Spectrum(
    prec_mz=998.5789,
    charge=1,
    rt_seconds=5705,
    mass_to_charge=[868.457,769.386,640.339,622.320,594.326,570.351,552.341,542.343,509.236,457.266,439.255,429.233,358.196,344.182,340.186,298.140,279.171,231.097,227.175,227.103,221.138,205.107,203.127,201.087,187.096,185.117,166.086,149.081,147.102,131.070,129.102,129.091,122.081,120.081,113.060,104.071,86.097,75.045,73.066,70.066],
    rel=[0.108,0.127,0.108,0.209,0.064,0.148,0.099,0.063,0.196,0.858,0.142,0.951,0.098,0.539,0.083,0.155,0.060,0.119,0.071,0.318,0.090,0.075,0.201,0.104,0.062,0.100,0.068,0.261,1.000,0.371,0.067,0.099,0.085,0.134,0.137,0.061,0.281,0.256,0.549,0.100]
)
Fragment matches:
ion	m/z
y_3 +LEP	358.196
y_4 +A	429.233
b_3 +LTE	344.182
b_4 +L	457.266
b_5 +L	570.351
y_2-18	227.103
y_3-18	340.186
b_4-18	439.255
b_5-18	552.341
imm. P	70.066
imm. L/I	86.097
Sequence: LTELLALEP
Confidence in the match: 50%
Runners-up: LTEILIPEA (30%); TEILIPEAL (10%)
Another sequence also explains some of the peaks.
Neutral mass: 997.572 Da

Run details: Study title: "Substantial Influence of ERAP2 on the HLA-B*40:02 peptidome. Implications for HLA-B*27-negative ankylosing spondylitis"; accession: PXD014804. Sampled organism(s): Homo sapiens. Sample details: strain: HMy2.C1R transfected with HLA-B*40:02; material: B lymphoblastoid cells; extract: HLA class I-bound peptides (W6/32 immunoaffinity, acid elution). Digestion protocol: none (no protease). These are HCD spectra acquired on Q Exactive.